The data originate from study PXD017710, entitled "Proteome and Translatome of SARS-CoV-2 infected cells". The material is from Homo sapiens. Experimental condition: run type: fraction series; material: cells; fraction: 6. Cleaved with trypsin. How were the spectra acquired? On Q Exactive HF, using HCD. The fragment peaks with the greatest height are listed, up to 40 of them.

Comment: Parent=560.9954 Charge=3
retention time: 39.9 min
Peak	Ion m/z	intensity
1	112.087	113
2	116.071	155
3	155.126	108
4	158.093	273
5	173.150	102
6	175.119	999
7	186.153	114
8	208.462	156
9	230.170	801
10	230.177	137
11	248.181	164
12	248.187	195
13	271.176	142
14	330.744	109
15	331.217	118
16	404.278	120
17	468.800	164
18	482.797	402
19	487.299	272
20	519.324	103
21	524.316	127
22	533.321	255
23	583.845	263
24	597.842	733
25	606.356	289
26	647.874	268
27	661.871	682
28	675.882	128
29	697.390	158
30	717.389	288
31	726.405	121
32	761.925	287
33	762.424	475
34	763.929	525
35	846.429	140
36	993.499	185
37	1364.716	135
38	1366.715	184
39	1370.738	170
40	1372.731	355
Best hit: (+229.16)-TK(+229.16)FETEQALR
P(correct): 99%
PTMs: a TMT 6/10/11-plex tag on the N-terminus and a TMT 6/10/11-plex tag on K2
Formula: C69[13C]8H127N17[15N]2O22
Calculated mass: 1679.9612 Da
Precursor mass error: +1.9 ppm
Explained intensity: 55%
Cleavages seen: 9 of 9
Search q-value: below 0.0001
Residues whose order the peaks leave open: none
Assignments: 175.119 y1; 230.170 tag ion; 597.842 b6 2+; 661.871 b7 2+; 482.797 b4 2+; 717.389 y6; 158.093 y1-NH3; 487.299 y4; 533.321 b5 2+; 993.499 y8; 697.390 b8 2+; 271.176 y2-NH3; 846.429 y7; 675.882 y9 2+; 524.316 b5-H2O 2+; 331.217 b1; 112.087 imm(R-NH3)